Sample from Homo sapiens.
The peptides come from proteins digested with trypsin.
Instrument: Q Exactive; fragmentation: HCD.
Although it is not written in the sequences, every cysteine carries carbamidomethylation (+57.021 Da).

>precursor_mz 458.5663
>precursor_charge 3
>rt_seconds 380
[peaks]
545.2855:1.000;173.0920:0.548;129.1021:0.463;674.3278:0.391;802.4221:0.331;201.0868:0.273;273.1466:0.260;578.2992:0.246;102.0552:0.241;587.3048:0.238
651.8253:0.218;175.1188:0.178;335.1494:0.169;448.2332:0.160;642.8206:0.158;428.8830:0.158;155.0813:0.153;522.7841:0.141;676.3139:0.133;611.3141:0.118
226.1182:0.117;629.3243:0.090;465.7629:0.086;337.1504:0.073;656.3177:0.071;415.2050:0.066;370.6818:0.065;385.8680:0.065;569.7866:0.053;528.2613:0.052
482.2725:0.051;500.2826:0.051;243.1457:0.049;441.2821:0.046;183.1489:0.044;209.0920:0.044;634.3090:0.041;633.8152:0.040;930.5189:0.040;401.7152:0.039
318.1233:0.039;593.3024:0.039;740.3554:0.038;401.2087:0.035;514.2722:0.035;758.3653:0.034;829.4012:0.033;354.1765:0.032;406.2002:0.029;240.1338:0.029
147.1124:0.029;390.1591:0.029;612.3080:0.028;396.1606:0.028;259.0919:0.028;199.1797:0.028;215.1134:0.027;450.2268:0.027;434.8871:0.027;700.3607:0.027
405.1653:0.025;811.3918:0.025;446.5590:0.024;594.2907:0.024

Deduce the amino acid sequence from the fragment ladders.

The precursor has m/z 458.5663 and charge 3+, which gives a neutral mass of 1372.677 Da.

y-ion ladder, read starting at the C-terminus, from H2O plus a proton (19.018):
y1 175.1188: +156.1010 = R
y2 335.1494: +160.0306 = C(+57.02)
y3 448.2332: +113.0838 = L/I
y4 545.2855: +97.0523 = P
y5 674.3278: +129.0423 = E
y6 802.4221: +128.0943 = K
y7 930.5189: +128.0968 = K
Spacing between the final y ion and MH+: 443.17 = a gap of unknown composition

b series, N-terminal end first, starting from the mass of a proton (1.007):
b2 201.0868: +200.0795 = a gap consistent with A + E
b 700.3607: +499.2739 = a gap of unknown composition
b 829.4012: +129.0405 = E

Across the two ladders, b 201.0868 to the complement of y 930.5189: 243.09 = a gap consistent with D + Q, or E + N, or G + W

Result: [200.0795][243.09]KKEPLCR, incomplete where a mass is shown. Read L as L or I.

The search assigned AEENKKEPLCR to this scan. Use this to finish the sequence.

Gap 200.0795 -> AE (200.080)
Gap 243.09 -> EN (243.086)
The peptide's calculated mass is 1372.677 Da.

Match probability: 99%
Fragment annotation: 175.1188 y1 | 335.1494 y2 | 448.2332 y3 | 545.2855 y4 | 273.1466 y4++ | 674.3278 y5 | 802.4221 y6 | 401.7152 y6++ | 930.5189 y7 | 465.7629 y7++ | 522.7841 y8++ | 587.3048 y9++ | 651.8253 y10++ | 434.8871 y10+++ | 201.0868 b2 | 700.3607 b6 | 829.4012 b7 | 415.2050 b7++ | 318.1233 y2-NH3 | 528.2613 y4-NH3 | 656.3177 y5-H2O | 514.2722 y8-NH3++ | 578.2992 y9-H2O++ | 642.8206 y10-H2O++ | 811.3918 b7-H2O | 406.2002 b7-H2O++ | 173.0920 a2 | 243.1457 int NK | 259.0919 int EE | 500.2826 int ENKK | 102.0552 imm E